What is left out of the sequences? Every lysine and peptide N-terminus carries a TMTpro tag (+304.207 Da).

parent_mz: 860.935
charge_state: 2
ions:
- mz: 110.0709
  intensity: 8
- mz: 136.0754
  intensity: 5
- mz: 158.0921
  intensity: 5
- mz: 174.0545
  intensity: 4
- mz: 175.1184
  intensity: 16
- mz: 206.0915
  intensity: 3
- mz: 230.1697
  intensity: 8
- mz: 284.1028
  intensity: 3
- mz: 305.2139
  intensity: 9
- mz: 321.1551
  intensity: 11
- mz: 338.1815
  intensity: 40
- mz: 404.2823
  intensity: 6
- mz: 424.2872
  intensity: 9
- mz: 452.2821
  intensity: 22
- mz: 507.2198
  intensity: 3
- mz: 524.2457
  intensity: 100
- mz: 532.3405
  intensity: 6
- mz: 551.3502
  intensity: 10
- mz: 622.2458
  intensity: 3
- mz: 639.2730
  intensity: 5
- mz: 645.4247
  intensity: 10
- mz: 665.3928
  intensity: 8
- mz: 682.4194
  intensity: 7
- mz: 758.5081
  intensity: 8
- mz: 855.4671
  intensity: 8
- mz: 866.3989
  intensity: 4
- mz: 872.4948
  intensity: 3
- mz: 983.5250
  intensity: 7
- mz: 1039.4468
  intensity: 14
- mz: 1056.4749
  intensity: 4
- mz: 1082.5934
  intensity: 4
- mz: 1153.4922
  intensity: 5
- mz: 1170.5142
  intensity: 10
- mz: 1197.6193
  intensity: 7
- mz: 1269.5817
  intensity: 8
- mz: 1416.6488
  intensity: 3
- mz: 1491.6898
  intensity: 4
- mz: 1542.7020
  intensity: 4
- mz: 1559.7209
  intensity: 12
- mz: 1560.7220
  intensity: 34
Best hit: FVNW(+3.99)QVDGEYR
How sure: 90%
Lower-ranked matches: none in contention
Chemical formula: C72[13C]7H114N18[15N]2O23
Monoisotopic mass: 1719.8541 Da
Matched intensity: 72%
Bond coverage: 9 of 10
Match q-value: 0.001
Protein's organism: Mus musculus
Residues whose order the peaks leave open: G8-E9
Fragment annotation: 524.2457 (y4); 338.1815 (y2); 452.2821 (b1); 175.1184 (y1); 1039.4468 (y8-NH3); 321.1551 (y2-NH3); 551.3502 (b2); 1170.5142 (y9); 305.2139 (intact tag); 424.2872 (a1); 665.3928 (b3); 1269.5817 (y10); 855.4671 (b4); 983.5250 (b5); 1197.6193 (b7); 639.2730 (y5); 1153.4922 (y9-NH3); 136.0754 (immonium Y); 158.0921 (y1-NH3); 866.3989 (y7); 1056.4749 (y8); 1082.5934 (b6); 507.2198 (y4-NH3); 622.2458 (y5-NH3)

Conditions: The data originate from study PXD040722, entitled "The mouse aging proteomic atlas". Sample origin: Mus musculus. The sample: strain: C57BL/6J; genotype: wild type; mixed in run: ages 6, 15, 24 and 30 months. Cleaved with trypsin. The mass spectrometer was Orbitrap Fusion Lumos.